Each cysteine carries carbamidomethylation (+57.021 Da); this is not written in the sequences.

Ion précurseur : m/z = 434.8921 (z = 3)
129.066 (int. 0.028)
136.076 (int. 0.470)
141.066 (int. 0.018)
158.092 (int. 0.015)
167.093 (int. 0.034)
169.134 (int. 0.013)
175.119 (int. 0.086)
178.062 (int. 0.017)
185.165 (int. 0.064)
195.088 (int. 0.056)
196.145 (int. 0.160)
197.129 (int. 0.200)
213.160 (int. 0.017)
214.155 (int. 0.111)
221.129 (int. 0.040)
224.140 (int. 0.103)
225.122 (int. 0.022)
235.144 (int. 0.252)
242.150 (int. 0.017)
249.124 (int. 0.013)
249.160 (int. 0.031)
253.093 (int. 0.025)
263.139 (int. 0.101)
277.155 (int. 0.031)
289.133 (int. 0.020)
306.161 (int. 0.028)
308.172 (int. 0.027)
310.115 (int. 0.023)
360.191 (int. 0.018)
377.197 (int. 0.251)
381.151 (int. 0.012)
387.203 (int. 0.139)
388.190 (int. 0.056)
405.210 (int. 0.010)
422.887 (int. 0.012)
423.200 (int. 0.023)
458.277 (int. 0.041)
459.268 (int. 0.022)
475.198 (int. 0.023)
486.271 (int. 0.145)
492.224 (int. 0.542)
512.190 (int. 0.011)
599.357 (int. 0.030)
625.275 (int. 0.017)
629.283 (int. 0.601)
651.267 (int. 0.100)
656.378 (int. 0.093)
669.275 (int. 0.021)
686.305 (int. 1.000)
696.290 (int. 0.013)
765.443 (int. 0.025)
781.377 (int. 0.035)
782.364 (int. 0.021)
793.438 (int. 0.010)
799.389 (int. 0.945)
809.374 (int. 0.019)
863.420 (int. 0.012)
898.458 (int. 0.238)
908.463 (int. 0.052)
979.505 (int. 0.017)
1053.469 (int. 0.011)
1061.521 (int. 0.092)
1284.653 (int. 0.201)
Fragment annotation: imm Y at 136.08, y1-NH3 at 158.09, internal GH-CO at 167.09, y1 at 175.12, internal VL-CO at 185.17, internal GH at 195.09, internal VL at 213.16, a2 at 214.16, b2-H2O at 224.14, b2-NH3 at 225.12, internal YV-CO at 235.14, b2 at 242.15, internal LY-CO at 249.16, internal HD at 253.09, internal YV at 263.14, internal LY at 277.16, y2-NH3 at 289.13, y2 at 306.16, internal LGH at 308.17, internal GHD at 310.12, y3 at 377.20, internal GHDA at 381.15, b3-H2O at 387.20, b3-NH3 at 388.19, b3 at 405.21, internal LGHD at 423.20, y4-NH3 at 475.20, b4-H2O at 486.27, y4 at 492.22, b5-H2O at 599.36, y5 at 629.28, b6-H2O at 656.38, y6-NH3 at 669.28, y6 at 686.31, y7-H2O at 781.38, y7-NH3 at 782.36, b7-H2O at 793.44, y7 at 799.39, y8 at 898.46, b8-H2O at 908.46, b9-H2O at 979.51, y9 at 1061.52
Call: QLYVLGHDAMR, 99%
Precursor mass error: -0.4 ppm; Intensity explained: 86%; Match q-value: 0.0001; Order not shown by the fragments: Q1-L2

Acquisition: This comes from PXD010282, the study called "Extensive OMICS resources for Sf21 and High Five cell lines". The study covers Spodoptera frugiperda and Trichoplusia ni. The proteins were cleaved with trypsin. Charge deconvolution was applied to those fragments whose charge was readable.